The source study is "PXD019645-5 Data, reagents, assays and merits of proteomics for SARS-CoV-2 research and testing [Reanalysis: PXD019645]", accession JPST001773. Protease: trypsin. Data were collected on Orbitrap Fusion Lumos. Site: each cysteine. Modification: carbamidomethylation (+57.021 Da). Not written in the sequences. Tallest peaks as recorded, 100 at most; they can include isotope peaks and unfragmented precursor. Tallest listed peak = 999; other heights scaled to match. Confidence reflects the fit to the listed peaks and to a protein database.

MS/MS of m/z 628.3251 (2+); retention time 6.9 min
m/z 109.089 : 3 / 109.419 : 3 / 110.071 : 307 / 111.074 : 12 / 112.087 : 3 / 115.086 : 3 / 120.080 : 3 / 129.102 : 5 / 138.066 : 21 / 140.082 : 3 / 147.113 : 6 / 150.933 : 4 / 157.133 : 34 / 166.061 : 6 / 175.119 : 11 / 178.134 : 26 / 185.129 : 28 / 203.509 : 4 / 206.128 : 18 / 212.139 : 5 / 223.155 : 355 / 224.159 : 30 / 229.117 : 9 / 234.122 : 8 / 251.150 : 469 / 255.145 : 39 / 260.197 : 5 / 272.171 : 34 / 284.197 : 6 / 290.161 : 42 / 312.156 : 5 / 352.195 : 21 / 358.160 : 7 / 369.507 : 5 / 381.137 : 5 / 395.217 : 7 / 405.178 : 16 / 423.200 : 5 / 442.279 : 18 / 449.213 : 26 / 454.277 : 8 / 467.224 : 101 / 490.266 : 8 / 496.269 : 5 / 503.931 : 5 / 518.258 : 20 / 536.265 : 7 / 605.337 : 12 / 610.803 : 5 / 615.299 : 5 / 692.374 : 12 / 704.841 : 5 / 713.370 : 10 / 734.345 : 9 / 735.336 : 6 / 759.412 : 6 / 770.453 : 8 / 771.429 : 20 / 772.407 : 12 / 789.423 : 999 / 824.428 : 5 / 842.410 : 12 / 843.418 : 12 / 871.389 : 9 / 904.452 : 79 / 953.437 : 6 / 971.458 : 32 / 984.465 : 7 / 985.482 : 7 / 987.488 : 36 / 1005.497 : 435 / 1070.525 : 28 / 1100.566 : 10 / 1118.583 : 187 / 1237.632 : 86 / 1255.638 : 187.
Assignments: 175.119 y1; 272.171 y2; 442.279 y4; 605.337 y5; 692.374 y6; 789.423 y7; 395.217 y7 2+; 904.452 y8; 1005.497 y9; 1118.583 y10; 251.150 b2; 352.195 b3; 467.224 b4; 871.389 b8; 255.145 y2-NH3; 987.488 y9-H2O; 1100.566 y10-H2O; 449.213 b4-H2O; 223.155 a2; 1255.638 precursor; 405.178 int(PSYG); 518.258 int(PSYGI); 110.071 imm(H); 112.087 imm(R-NH3); 111.074 imm(H) isotope; 224.159 a2 isotope
Top candidate: HLTDPSYGIPR - high, 99%
Modifications: none | Formula: C56H86N16O17 | Intensity explained: 86% | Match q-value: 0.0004 | Neutral mass: 1254.636 Da